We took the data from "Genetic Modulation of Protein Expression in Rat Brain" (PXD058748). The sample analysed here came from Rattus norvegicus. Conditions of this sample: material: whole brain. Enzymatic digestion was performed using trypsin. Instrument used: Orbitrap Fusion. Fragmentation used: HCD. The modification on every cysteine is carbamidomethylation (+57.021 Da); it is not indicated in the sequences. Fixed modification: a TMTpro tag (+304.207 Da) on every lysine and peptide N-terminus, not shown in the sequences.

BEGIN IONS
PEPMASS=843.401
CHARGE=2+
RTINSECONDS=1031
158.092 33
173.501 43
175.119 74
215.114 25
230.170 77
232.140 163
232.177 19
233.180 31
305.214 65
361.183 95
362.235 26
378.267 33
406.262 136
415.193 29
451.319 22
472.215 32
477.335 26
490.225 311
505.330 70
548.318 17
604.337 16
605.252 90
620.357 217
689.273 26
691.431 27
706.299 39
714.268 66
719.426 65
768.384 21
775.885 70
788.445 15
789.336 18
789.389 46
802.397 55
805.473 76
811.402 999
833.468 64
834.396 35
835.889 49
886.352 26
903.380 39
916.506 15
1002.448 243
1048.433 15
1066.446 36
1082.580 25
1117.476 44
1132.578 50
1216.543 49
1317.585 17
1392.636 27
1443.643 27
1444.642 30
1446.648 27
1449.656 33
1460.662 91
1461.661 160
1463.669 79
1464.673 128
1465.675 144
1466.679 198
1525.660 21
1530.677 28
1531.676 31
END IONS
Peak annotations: 158.092 y1-NH3 | 175.119 y1 | 215.114 y2-NH3 | 232.140 y2 | 305.214 intact tag | 361.183 y3 | 378.267 a1 | 406.262 b1 | 472.215 y4-H2O | 477.335 a2 | 490.225 y4 | 505.330 b2 | 605.252 y5 | 620.357 b3 | 689.273 y6-NH3 | 691.431 a4 | 706.299 y6 | 719.426 b4 | 789.336 y7-CH4SO | 805.473 a5 | 811.402 precursor-CH4SO^2 | 833.468 b5 | 834.396 precursor-H2O^2 | 903.380 y8-CH4SO | 916.506 b6-CH4SO | 1002.448 y9-CH4SO | 1048.433 y9-H2O | 1066.446 y9 | 1117.476 y10-CH4SO | 1132.578 b8-CH4SO | 1216.543 y11-CH4SO
Candidates, best first:
1) TVDVNM[Oxidation]TDEEGR (0.99)
Modifications: oxidation on M6
Calculated monoisotopic mass: 1684.7899 Da
Matched intensity: 65%
Cleavages seen: 11 of 11
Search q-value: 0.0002
Taxon: Rattus norvegicus
Precursor neutral mass: 1684.787 Da